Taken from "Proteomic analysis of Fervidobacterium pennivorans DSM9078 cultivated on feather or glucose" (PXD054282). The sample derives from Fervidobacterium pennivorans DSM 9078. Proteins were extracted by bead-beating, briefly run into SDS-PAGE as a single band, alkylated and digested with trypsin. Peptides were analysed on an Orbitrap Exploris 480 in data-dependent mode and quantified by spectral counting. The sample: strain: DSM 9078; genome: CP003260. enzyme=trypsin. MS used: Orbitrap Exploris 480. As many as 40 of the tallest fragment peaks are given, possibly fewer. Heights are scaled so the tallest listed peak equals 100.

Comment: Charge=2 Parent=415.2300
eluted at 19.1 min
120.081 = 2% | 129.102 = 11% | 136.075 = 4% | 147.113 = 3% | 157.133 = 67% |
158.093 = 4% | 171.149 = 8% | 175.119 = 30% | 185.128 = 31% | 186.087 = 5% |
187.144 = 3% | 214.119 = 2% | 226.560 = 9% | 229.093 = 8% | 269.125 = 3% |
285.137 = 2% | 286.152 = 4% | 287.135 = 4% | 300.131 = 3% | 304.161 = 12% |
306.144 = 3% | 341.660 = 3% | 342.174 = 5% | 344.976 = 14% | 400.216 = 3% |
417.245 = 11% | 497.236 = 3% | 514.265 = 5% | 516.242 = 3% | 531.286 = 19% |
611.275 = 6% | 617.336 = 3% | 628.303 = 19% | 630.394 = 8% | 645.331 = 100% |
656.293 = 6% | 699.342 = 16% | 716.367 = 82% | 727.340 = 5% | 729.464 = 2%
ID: LANNLER
Confidence: 99%
Next best: none
Calculated monoisotopic mass: 828.4454 Da
Error: +0.1 ppm
Bond coverage: 6 of 6
Source protein: Phosphate-specific transport system accessory protein PhoU (Ferpe_1798, H9UEA8)
Protein positions: 89-95
Protein's organism: Fervidobacterium pennivorans
Residues the ladder does not order: none
Peak annotations:
mz,ion
175.119,y1
304.161,y2
417.245,y3
531.286,y4
645.331,y5
716.367,y6
185.128,b2
158.093,y1-NH3
286.152,y2-H2O
287.135,y2-NH3
400.216,y3-NH3
514.265,y4-NH3
628.303,y5-NH3
699.342,y6-NH3
157.133,a2
186.087,internal-AN
229.093,internal-NN
300.131,internal-ANN
342.174,internal-NNL